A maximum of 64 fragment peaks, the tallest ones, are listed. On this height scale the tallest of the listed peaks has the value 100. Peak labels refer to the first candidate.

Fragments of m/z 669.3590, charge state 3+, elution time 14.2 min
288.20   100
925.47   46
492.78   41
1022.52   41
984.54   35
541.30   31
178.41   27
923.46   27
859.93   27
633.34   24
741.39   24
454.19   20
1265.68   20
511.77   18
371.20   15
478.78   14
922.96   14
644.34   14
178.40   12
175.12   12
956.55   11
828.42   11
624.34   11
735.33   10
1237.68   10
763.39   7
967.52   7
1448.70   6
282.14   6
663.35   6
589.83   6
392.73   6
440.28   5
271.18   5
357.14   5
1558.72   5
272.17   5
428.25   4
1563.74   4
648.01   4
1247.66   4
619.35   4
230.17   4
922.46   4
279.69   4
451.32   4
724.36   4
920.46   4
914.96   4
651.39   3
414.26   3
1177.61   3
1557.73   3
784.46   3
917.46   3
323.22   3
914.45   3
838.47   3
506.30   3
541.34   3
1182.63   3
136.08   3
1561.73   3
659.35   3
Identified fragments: 175.12 is y1 +R, 288.20 is y2 +L, 644.34 is y6, 741.39 is y7 +P, 371.20 is y7++, 828.42 is y8 +S, 925.47 is y9 +P, 1022.52 is y10 +P, 511.77 is y10++, 1448.70 is y14, 279.69 is b2++ +[+304.2071]-PR, 784.46 is b4 +PE, 392.73 is b4++, 428.25 is b5++ +A, 984.54 is b6 +E, 492.78 is b6++, 541.30 is b7++ +P, 589.83 is b8++ +P, 1265.68 is b9 +S, 633.34 is b9++, 859.93 is b14++, 271.18 is y2-NH3, 724.36 is y7-NH3, 541.34 is b2-NH3, 838.47 is b5-NH3, 967.52 is b6-NH3, 1247.66 is b9-H2O, 624.34 is b9-H2O++, 956.55 is a6, 1237.68 is a9, 663.35 is prec-H2O+++, 282.14 is int(PPS), 357.14 is int(PSGD), 454.19 is int(PPSGD)
Possible identities:
1) [+304.2071]-PRPEAEPPSPPSGDLR (prob. 0.99)
Modified residues: a TMTpro tag on the N-terminus; Elemental formula: C81[13C]7H141N23[15N]2O28; Intensity explained: 75%; Cleavages seen: 10 of 15; Species: Homo sapiens; Stretches of unproven order: P1-R2, P3-E4, P11-D14

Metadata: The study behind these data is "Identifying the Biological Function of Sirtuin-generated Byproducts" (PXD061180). Biological source: Homo sapiens. Enzyme: trypsin. Tandem mass spectra were obtained on Orbitrap Fusion Lumos by means of HCD fragmentation.